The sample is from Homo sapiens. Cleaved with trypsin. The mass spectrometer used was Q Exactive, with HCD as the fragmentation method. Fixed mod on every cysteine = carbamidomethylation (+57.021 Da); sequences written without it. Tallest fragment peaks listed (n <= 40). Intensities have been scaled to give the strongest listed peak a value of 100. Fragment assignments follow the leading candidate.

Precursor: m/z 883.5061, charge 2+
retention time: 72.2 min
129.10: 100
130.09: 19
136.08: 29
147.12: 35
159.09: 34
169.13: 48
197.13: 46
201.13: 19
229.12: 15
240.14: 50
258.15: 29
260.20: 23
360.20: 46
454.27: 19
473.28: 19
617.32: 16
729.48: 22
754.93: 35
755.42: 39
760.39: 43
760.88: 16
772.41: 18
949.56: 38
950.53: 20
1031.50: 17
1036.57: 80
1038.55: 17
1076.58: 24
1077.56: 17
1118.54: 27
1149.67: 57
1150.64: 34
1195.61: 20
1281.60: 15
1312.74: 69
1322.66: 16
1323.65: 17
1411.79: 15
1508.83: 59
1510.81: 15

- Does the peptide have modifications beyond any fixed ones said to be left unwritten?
  Nope.

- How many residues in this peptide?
  A total of 16 residues.

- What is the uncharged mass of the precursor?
  Using (m/z − 1.00728) × 2, the mass is 1764.998 Da.

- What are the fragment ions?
  129.10  y1-H2O
1036.57  y10
1312.74  y12
1508.83  y14
1149.67  y11
240.14  b2-H2O
169.13  internal-PV-CO
360.20  internal-PVY
197.13  internal-PV
949.56  y9
147.12  y1
754.93  y14^2
258.15  b2
136.08  Imm-Y
260.20  y2
130.09  y1-NH3
473.28  internal-PVYL
454.27  b4
201.13  internal-LS
617.32  b5
1322.66  b12
229.12  internal-VE
1411.79  y13

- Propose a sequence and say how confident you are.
  KEPVYLSGYGVELAIK (prob. 99%)

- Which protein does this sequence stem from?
  UDP-glucose:glycoprotein glucosyltransferase 1 (UGGT1, Q9NYU2), residues 236 to 251.

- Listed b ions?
  b2, b4, b5 and b12.